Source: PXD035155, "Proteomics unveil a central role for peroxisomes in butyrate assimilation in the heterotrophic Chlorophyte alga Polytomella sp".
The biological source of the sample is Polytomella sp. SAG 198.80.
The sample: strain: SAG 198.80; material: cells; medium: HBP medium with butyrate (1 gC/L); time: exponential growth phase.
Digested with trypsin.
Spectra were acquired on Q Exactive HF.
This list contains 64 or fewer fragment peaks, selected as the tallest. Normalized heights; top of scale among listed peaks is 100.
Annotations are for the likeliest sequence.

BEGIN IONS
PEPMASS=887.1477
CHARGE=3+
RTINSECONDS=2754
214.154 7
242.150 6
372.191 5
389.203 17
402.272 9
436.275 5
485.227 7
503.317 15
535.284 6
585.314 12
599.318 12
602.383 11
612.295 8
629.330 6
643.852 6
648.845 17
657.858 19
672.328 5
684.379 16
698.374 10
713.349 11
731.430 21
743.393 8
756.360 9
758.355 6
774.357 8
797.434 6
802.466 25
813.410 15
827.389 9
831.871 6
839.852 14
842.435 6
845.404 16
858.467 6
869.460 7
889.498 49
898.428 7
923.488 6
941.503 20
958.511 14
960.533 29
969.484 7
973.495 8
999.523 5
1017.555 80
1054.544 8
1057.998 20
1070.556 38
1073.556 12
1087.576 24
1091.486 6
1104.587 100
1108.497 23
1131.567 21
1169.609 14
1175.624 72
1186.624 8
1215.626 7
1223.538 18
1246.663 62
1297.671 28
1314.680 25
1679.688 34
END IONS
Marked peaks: [(1104.587, "y12"), (1017.555, "y11"), (1175.624, "y13"), (1246.663, "y14"), (889.498, "y9"), (1070.556, "b9-NH3"), (960.533, "y10"), (1297.671, "b12-NH3"), (802.466, "y8"), (1087.576, "b9"), (731.430, "y7"), (941.503, "b8-NH3"), (657.858, "b12 2+"), (648.845, "b12-H2O 2+"), (503.317, "y5"), (1169.609, "b10-NH3"), (599.318, "b5-H2O"), (585.314, "b10-NH3 2+"), (602.383, "y6"), (402.272, "y4"), (214.154, "a2"), (242.150, "b2"), (535.284, "b9-H2O 2+"), (842.435, "b7-NH3"), (372.191, "b3-NH3")]
Rank 1: QLFLDNKVEVAGVAASGASAEVTAALK, probability 99%
Modified residues: none
Elemental formula: C117H195N31O39
Calculated monoisotopic mass: 2658.4228 Da
Intensity explained: 61%
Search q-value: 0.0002
Protein: Phosphate acetyltransferase (PPAR00522_LOCUS16379, A0A7S0VCB8)